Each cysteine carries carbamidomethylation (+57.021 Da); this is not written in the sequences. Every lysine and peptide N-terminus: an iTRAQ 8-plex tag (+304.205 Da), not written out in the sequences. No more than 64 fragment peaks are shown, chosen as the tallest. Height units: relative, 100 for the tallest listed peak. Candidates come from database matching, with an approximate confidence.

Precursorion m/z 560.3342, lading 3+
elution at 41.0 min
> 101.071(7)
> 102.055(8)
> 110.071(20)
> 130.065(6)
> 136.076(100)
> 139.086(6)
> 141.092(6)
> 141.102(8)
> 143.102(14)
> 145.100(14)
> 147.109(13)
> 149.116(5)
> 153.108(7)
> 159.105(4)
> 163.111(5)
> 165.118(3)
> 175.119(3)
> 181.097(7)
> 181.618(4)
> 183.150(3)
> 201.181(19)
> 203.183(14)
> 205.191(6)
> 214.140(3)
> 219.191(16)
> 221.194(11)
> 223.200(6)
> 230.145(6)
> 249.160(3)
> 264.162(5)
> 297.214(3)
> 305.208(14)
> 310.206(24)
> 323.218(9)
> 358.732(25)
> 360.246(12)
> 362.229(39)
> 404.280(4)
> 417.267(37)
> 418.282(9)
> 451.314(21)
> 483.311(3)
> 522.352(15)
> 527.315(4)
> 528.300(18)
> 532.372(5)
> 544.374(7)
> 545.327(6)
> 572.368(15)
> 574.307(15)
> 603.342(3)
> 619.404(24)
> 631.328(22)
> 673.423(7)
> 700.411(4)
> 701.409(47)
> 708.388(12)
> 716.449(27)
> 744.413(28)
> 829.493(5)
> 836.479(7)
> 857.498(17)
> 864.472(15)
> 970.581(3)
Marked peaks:
imm E 102.055
imm Y 136.076
whole tag 305.208
y3²⁺ 310.206
y4²⁺ 358.732
b1 362.229
y1 451.314
y2 522.352
a3 544.374
b3 572.368
y3 619.404
b4 701.409
y4 716.449
a5 836.479
b5 864.472
Peptide call: GPLEYVPPAK
Estimated probability: 0.99
Modifications: only the fixed ones | Theoretical neutral mass: 1677.9915 Da | Mass error: -6.4 ppm | Explained intensity: 46% | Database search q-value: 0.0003 | Protein: Major vault protein (MVP, A0A452DVK6) | Organism: Capra hircus | Residues the ladder does not order: P2-L3

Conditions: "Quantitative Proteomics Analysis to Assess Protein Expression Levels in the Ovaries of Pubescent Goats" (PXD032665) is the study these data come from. Taxon: Capra hircus. Digested with trypsin. Source instrument: Q Exactive HF.